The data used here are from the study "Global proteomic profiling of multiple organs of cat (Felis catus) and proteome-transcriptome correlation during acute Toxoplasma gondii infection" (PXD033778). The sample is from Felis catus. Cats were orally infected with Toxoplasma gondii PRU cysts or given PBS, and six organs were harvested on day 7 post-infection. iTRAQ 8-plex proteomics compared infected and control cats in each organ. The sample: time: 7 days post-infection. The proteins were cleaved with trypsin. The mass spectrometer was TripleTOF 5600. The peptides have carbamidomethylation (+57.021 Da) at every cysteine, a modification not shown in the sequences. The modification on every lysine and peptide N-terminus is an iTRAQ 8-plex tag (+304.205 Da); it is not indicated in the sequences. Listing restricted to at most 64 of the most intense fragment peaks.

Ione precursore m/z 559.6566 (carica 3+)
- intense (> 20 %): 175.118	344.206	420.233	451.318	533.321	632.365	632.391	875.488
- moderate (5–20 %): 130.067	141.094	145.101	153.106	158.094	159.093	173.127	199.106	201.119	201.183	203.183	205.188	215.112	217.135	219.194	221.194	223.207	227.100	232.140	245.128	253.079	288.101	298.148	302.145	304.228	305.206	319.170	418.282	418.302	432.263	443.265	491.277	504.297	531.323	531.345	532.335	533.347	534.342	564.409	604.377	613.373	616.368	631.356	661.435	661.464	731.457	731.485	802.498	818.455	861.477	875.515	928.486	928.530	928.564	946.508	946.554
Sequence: LDVVAGSVTVLSGR
Match confidence: 99%
PTMs: only the fixed ones | Precursor error: -17.6 ppm | Explained intensity: 44% | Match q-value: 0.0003 | Organism: Felis catus | Precursor neutral mass: 1675.948 Da
Matched peaks: 632.39 b3; 533.32 b2; 632.37 y6; 875.49 y9; 175.12 y1; 432.26 y4; 731.46 b4; 946.55 b7; 418.30 b1; 302.15 y3-NH3; 928.53 b7-H2O; 319.17 y3; 158.09 y1-NH3; 232.14 y2; 531.32 y5; 802.50 b5; 215.11 y2-NH3